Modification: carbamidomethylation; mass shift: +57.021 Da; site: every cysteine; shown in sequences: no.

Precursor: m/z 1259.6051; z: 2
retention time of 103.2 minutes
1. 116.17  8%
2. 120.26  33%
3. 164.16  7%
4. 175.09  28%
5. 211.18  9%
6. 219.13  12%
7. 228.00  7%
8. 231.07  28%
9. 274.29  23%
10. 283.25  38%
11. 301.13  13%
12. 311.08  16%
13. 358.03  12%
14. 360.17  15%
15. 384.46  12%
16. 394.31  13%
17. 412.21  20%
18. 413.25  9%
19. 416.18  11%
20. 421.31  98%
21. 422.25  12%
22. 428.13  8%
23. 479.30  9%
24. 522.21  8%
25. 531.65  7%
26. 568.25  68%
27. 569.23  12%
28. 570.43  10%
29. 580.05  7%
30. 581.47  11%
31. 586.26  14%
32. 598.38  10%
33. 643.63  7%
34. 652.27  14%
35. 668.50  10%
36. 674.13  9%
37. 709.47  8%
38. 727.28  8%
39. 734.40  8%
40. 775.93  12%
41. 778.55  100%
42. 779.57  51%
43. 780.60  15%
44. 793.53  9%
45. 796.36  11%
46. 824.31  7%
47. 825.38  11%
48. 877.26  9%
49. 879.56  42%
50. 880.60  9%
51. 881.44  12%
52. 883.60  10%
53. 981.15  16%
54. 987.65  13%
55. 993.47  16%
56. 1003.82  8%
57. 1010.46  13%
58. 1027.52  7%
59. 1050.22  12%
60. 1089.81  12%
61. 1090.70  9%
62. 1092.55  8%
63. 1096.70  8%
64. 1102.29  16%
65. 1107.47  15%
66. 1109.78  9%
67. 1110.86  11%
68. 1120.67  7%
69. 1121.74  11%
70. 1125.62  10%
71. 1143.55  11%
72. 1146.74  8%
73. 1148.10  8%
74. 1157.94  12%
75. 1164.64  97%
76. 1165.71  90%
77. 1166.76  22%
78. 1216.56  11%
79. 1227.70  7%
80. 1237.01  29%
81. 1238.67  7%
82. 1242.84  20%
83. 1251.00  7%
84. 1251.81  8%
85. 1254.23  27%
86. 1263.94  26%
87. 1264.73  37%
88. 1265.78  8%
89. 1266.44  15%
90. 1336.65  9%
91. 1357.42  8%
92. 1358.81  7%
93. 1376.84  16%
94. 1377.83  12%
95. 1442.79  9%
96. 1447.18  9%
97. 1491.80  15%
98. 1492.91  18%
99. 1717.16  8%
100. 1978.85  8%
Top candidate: FYTEEGNWDLVGNNTPIFFVR
Assignment confidence: 0.99
Mods: none
Calculated mass: 2517.1965 Da
Share of listed intensity explained: 54%
Cleavages seen: 15 of 20
Fragment assignments:
mz,ion
175.09,y1 +R
274.29,y2 +V
421.31,y3 +F
568.25,y4 +F
778.55,y6 +PI
879.56,y7 +T
993.47,y8 +N
1107.47,y9 +N
1164.64,y10 +G
1263.94,y11 +V
1376.84,y12 +L
1491.80,y13 +D
311.08,b2 +FY
412.21,b3 +T
727.28,b6 +EEG
1027.52,b8 +NW
1146.74,y10-18
1358.81,y12-18
394.31,b3-18
652.27,b5-18
709.47,b6-18
824.31,b7-17
1010.46,b8-17
1125.62,b9-17
1238.67,b10-17
1336.65,b11-18
283.25,a2
1227.70,a10
422.25,y3 M+1
569.23,y4 M+1
779.57,y6 M+1
880.60,y7 M+1
1165.71,y10 M+1
1377.83,y12 M+1

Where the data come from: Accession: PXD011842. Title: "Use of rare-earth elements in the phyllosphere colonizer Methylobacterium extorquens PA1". The sample was sourced from Methylorubrum extorquens PA1. The sample: strain: PA1; material: bacterial cells. Proteins were proteolysed with trypsin. The fragmentation method was HCD, and the measurements were made on Orbitrap Fusion. Low-resolution MS/MS; allow 0.5 m/z on fragment masses.